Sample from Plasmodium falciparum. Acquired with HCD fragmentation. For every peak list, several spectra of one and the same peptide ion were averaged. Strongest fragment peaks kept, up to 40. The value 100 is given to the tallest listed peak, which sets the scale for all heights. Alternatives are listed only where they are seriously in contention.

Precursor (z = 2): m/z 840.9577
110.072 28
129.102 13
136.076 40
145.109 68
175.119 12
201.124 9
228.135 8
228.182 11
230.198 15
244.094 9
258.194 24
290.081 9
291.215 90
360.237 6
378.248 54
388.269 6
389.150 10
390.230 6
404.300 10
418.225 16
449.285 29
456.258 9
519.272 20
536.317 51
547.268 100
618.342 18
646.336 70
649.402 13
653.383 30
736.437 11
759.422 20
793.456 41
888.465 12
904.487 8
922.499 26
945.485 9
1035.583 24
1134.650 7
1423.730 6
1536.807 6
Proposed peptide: [iTRAQ4plex]-LC[Carbamidomethyl]EVLEGSISASK[iTRAQ4plex] - 99%
PTMs: an iTRAQ 4-plex tag on the N-terminus, carbamidomethylation on C2 and an iTRAQ 4-plex tag on K13 | Molecular formula: C66[13C]6H125N17[15N]2O24S | Theoretical neutral mass: 1679.9008 Da | Bond coverage: 12 of 12 | Residues the ladder does not order: none
Ions assigned: 291.215 (y1+), 378.248 (y2+), 449.285 (y3+), 536.317 (y4+), 649.402 (y5+), 736.437 (y6+), 793.456 (y7+), 922.499 (y8+), 1035.583 (y9+), 1134.650 (y10+), 1423.730 (y12+), 258.194 (b1+), 418.225 (b2+), 547.268 (b3+), 646.336 (b4+), 759.422 (b5+), 888.465 (b6+), 945.485 (b7+), 360.237 (y2-H2O+), 904.487 (y8-H2O+), 230.198 (a1+), 390.230 (a2+), 519.272 (a3+), 618.342 (a4+), 201.124 (internal SI), 290.081 (internal C[Carbamidomethyl]E), 389.150 (internal C[Carbamidomethyl]EV), 145.109 (whole tag)